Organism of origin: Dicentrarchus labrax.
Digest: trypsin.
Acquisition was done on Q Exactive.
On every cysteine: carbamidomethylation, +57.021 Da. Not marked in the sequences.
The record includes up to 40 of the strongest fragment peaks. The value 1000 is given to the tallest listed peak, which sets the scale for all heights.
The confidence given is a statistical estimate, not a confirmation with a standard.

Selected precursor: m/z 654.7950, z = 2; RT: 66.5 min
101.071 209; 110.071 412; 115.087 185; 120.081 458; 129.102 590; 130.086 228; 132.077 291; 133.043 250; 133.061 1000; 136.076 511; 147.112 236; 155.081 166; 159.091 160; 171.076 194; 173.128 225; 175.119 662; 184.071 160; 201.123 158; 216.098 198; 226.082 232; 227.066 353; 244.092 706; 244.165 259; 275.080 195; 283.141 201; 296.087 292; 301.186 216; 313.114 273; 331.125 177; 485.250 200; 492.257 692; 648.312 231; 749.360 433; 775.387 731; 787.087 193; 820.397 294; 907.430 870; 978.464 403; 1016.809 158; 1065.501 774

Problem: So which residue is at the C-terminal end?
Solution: Arginine, i.e. R.

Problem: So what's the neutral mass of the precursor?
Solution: Applying (m/z − 1.00728) × 2 yields 1307.575 Da.

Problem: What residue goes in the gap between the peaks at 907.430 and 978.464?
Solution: The spacing comes out at 71.034. That corresponds to alanine (A), residue mass 71.037.

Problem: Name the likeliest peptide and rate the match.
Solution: DQSASATYYFR (99%)

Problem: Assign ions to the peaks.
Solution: y1 175.119, y3 485.250, y4 648.312, y5 749.360, y6 820.397, y7 907.430, y8 978.464, y9 1065.501, b2 244.092, b3 331.125, b2-H2O 226.082, b2-NH3 227.066, b3-H2O 313.114, a2 216.098, Imm-Q 101.071, Imm-F 120.081, Imm-Y 136.076

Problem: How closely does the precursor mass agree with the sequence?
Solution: With a calculated m/z of 654.7964, the error comes to -2.1 ppm.

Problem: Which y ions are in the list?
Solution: y1, y3, y4, y5, y6, y7, y8 and y9.